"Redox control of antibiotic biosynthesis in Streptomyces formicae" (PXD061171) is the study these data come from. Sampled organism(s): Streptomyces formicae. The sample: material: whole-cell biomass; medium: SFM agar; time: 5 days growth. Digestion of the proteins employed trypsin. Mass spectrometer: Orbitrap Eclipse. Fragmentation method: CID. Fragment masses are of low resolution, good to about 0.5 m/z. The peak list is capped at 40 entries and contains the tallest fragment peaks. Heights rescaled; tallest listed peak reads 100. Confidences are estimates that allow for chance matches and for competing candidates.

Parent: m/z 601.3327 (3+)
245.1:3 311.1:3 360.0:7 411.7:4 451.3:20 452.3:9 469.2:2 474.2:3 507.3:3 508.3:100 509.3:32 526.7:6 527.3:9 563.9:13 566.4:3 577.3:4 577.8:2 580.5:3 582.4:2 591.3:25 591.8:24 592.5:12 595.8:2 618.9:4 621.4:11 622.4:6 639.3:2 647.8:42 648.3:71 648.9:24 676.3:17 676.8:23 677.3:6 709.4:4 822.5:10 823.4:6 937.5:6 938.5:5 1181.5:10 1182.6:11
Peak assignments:
508.3 y2
648.3 b8 2+
509.3 y2 iso1
591.3 b7 2+
676.8 b9 2+
451.3 y1
621.4 y3
1181.5 b7
822.5 b4
622.4 y3 iso1
823.4 b4 iso1
937.5 b5
526.7 b6 2+
709.4 b3
311.1 y3 2+
469.2 b5 2+
582.4 b7-H2O 2+
Candidate: (tmtpro)-FEQIDDELGK(tmtpro) - confident
Calculated mass: 1800.9755 Da; Mass error: +0.4 ppm; Bond coverage: 7 of 9; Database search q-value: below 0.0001; Protein: ESAT-6-like protein (KY5_4649, A0A291QDU2); Species: Streptomyces formicae; Precursor neutral mass: 1800.976 Da; Order not fixed by the main ion series: F1-Q3